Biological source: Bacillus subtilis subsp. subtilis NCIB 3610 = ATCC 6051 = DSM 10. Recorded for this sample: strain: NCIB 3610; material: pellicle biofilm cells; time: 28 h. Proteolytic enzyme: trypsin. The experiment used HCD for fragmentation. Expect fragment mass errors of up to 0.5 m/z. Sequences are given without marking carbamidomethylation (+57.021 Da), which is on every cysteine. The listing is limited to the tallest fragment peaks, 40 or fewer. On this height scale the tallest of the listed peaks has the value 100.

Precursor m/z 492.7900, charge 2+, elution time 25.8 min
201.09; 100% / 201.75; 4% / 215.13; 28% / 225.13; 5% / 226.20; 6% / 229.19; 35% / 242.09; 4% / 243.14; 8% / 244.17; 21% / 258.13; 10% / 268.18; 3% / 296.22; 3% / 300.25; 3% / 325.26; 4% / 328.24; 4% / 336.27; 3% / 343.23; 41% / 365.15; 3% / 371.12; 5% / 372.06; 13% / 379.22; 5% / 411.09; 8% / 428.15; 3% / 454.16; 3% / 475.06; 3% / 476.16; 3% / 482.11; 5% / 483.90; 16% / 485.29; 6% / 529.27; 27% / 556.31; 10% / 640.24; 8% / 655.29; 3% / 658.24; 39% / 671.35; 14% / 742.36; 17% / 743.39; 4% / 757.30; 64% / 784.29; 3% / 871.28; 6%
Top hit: ELADALKPK [0.99]
Molecular formula: C44H77N11O14
Theoretical neutral mass: 983.5651 Da
Precursor mass error: +0.3 ppm
Backbone bonds with an ion: 5 of 8
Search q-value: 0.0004
Observed mass: 983.565 Da
Residues whose order the peaks leave open: E1-L2, L6-K7, P8-K9
Peak assignments:
201.09; 100% [unassigned] / 201.75; 4% [unassigned] / 215.13; 28% [a2+] / 225.13; 5% [b2-H2O+] / 226.20; 6% [unassigned] / 229.19; 35% [unassigned] / 242.09; 4% [unassigned] / 243.14; 8% [unassigned] / 244.17; 21% [y2+] / 258.13; 10% [unassigned] / 268.18; 3% [unassigned] / 296.22; 3% [b3-H2O+] / 300.25; 3% [unassigned] / 325.26; 4% [unassigned] / 328.24; 4% [unassigned] / 336.27; 3% [y6++] / 343.23; 41% [unassigned] / 365.15; 3% [unassigned] / 371.12; 5% [unassigned] / 372.06; 13% [y3+ or y7++] / 379.22; 5% [unassigned] / 411.09; 8% [b4-H2O+] / 428.15; 3% [unassigned] / 454.16; 3% [unassigned] / 475.06; 3% [unassigned] / 476.16; 3% [unassigned] / 482.11; 5% [b5-H2O+] / 483.90; 16% [precursor-H2O++] / 485.29; 6% [y4+] / 529.27; 27% [unassigned] / 556.31; 10% [y5+] / 640.24; 8% [unassigned] / 655.29; 3% [unassigned] / 658.24; 39% [unassigned] / 671.35; 14% [y6+] / 742.36; 17% [y7+] / 743.39; 4% [y7+ iso1] / 757.30; 64% [unassigned] / 784.29; 3% [unassigned] / 871.28; 6% [unassigned]